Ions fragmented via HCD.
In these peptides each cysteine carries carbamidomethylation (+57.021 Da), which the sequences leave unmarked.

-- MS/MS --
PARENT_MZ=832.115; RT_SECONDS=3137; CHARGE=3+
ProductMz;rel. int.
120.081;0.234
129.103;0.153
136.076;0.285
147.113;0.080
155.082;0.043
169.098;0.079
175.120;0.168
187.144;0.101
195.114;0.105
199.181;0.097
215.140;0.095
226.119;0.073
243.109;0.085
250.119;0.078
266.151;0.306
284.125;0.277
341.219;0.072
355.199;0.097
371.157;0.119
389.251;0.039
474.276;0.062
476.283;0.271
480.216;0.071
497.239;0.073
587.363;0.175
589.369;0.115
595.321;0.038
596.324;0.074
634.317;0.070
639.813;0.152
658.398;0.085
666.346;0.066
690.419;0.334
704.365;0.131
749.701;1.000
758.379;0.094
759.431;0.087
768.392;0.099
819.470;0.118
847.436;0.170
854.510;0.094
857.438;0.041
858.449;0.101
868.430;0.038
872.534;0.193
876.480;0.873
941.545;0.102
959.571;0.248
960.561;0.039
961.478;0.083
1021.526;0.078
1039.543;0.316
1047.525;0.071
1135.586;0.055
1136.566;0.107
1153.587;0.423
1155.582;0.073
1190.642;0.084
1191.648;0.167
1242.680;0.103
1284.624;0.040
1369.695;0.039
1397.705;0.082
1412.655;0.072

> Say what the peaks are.
136.076 [imm Y], 169.098 [internal-PA], 175.120 [y1], 187.144 [internal-TI-CO], 215.140 [internal-TI], 284.125 [internal-PAD], 371.157 [internal-SPAD], 389.251 [y3], 474.276 [b4], 476.283 [y4], 497.239 [internal-PADVN], 587.363 [b5], 589.369 [y5], 658.398 [b6], 690.419 [y6], 768.392 [y14++], 819.470 [y7], 854.510 [b8-H2O], 872.534 [b8], 876.480 [y8], 941.545 [b9-H2O], 959.571 [b9], 1021.526 [y9-H2O], 1039.543 [y9], 1135.586 [y10-H2O], 1136.566 [y10-NH3], 1153.587 [y10], 1242.680 [b12]

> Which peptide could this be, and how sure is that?
KTIMIATISPADVNYGETLSTLR
Estimated confidence: firm

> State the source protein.
Kinesin-like protein KIF16B (KIF16B, Q96L93), residues 328 to 350.

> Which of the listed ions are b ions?
b4, b5, b6, b8, b9 and b12.

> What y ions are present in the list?
y1, y3, y4, y5, y6, y7, y8, y9, y10 and y14.

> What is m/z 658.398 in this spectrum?
It is b6 at m/z 658.398: the first 6 residues (KTIMIA), charge 1+.